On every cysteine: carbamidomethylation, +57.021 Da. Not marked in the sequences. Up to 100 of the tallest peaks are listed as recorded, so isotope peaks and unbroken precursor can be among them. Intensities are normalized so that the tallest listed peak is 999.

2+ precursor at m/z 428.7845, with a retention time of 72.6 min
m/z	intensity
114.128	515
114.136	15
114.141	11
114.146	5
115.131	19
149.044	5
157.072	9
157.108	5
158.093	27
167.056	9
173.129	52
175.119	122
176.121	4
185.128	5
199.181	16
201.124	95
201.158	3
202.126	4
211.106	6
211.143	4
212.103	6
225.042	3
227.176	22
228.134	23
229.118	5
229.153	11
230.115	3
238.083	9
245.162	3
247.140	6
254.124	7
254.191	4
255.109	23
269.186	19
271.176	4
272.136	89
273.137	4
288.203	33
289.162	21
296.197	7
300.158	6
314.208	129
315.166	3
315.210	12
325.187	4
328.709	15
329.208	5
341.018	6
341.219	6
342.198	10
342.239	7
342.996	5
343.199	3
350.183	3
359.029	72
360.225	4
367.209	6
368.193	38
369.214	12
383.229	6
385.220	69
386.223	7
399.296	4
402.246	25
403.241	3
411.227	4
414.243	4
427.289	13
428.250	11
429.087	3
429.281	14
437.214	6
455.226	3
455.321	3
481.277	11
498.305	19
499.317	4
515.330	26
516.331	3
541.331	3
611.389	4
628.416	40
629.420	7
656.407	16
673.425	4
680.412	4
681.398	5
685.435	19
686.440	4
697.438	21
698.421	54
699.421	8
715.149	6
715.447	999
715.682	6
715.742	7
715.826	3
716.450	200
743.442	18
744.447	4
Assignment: (me2)-LSLILNR (prob. 0.90)
Modifications: dimethylation on the N-terminus | Elemental formula: C39H73N11O10 | Monoisotopic mass: 855.5542 Da | Bond coverage: 6 of 6 | Residues the ladder does not order: none
Matched peaks:
mz,ion
175.119,y1
289.162,y2
402.246,y3
515.330,y4
628.416,y5
715.447,y6
229.153,b2
342.239,b3
455.321,b4
157.108,y1-18
158.093,y1-17
272.136,y2-17
385.220,y3-17
498.305,y4-17
611.389,y5-17
697.438,y6-18
698.421,y6-17
211.143,b2-18
114.128,a1
201.158,a2
173.129,int(SL-28)
199.181,int(LI-28)
201.124,int(SL)
227.176,int(LI)
228.134,int(LN)
296.197,int(SLI-18)
314.208,int(SLI)
341.219,int(ILN)
427.289,int(SLIL)
176.121,y1 isotope
202.126,int(SL) isotope
273.137,y2-17 isotope
315.210,int(SLI) isotope
386.223,y3-17 isotope
516.331,y4 isotope
629.420,y5 isotope
699.421,y6-17 isotope

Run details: Taxonomy: Mus musculus. The sample: strain: C57BL/6; material: primary cortical neurons (embryonic, 7 days in vitro); medium: neurobasal medium with B27; extract: N-terminal peptide enrichment (TAILS); fraction: fraction 1. Peptides were generated by digestion with trypsin. Fragmentation by HCD; spectra measured on LTQ Orbitrap.